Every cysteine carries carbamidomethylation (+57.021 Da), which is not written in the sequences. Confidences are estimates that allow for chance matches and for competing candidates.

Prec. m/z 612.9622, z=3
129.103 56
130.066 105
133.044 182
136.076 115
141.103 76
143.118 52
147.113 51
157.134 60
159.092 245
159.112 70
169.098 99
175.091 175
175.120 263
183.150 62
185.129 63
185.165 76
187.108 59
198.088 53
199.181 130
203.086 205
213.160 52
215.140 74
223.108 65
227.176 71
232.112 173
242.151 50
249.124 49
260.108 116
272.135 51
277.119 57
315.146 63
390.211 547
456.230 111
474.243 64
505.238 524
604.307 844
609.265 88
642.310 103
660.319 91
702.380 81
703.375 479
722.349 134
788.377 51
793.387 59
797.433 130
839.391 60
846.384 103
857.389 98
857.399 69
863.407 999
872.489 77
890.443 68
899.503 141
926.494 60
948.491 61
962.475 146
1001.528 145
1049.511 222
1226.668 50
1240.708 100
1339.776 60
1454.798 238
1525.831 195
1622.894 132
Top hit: MALGTWQSVCVVDTNR
Match probability: 0.99
Calculated monoisotopic mass: 1835.8658 Da; Matched intensity: 67%; Backbone bonds with an ion: 11 of 15; From protein: YjbQ family protein (SRIMR7_04425, A0ABY3YVK5); Location: 112-127; Species: Streptomyces rimosus; Measured neutral mass: 1835.865 Da; Residues whose order the peaks leave open: M1-A2, L3-T5, T14-N15
Peaks accounted for:
mz,ion
175.12,y1
390.21,y3
505.24,y4
604.31,y5
703.38,y6
863.41,y7
962.48,y8
1049.51,y9
203.09,b2
474.24,b5
660.32,b6
788.38,b7
272.14,y2-NH3
846.38,y7-NH3
456.23,b5-H2O
642.31,b6-H2O
857.40,b8-H2O
175.09,a2
157.13,int(AL-CO)
159.11,int(SV-CO)
169.10,int(SV-H2O)
185.13,int(AL)
187.11,int(SV)
232.11,int(VC-CO)
242.15,int(ALG)
260.11,int(VC)
315.15,int(WQ)
133.04,imm. C(cam)
159.09,imm. W

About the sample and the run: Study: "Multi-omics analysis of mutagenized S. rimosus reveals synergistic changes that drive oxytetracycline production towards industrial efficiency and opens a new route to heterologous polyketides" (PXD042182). Organism: Streptomyces rimosus subsp. rimosus. The proteins had been digested by trypsin. Spectra were acquired on Q Exactive HF. These are deconvoluted peaks, so an ion of higher charge, the precursor included, can appear at its 1+ m/z.